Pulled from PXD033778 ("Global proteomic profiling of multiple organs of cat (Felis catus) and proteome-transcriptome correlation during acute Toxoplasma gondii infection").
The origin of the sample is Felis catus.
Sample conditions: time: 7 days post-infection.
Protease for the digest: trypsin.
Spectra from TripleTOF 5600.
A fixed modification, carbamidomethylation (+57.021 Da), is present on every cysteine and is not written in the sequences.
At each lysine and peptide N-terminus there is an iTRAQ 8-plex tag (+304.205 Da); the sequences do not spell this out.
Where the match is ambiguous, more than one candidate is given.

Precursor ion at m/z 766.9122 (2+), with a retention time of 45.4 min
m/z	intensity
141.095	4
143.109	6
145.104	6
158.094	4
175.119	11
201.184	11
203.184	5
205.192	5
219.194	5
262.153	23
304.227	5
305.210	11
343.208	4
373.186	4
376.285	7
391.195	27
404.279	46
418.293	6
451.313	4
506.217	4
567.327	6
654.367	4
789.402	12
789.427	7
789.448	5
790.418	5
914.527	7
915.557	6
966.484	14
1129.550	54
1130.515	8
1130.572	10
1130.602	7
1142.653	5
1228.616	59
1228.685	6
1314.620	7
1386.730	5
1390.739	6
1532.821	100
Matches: {"VYSLFLDESR": "99%"}
Modifications: only the fixed ones
Elemental formula: C63[13C]7H109N16[15N]O21
Calculated mass: 1531.8189 Da
Precursor error: -5.9 ppm
Explained intensity: 61%
Backbone bonds with an ion: 8 of 9
Measured neutral mass: 1531.810 Da
Identified fragments:
141.095	4	?
143.109	6	?
145.104	6	?
158.094	4	y1-NH3
175.119	11	y1
201.184	11	?
203.184	5	?
205.192	5	?
219.194	5	?
262.153	23	y2
304.227	5	?
305.210	11	tag ion
343.208	4	?
373.186	4	y3-H2O
376.285	7	a1
391.195	27	y3
404.279	46	b1
418.293	6	?
451.313	4	?
506.217	4	y4
567.327	6	?
654.367	4	b3
789.402	12	?
789.427	7	?
789.448	5	?
790.418	5	?
914.527	7	b5
915.557	6	?
966.484	14	y8
1129.550	54	y9
1130.515	8	?
1130.572	10	?
1130.602	7	?
1142.653	5	b7
1228.616	59	?
1228.685	6	?
1314.620	7	?
1386.730	5	?
1390.739	6	?
1532.821	100	precursor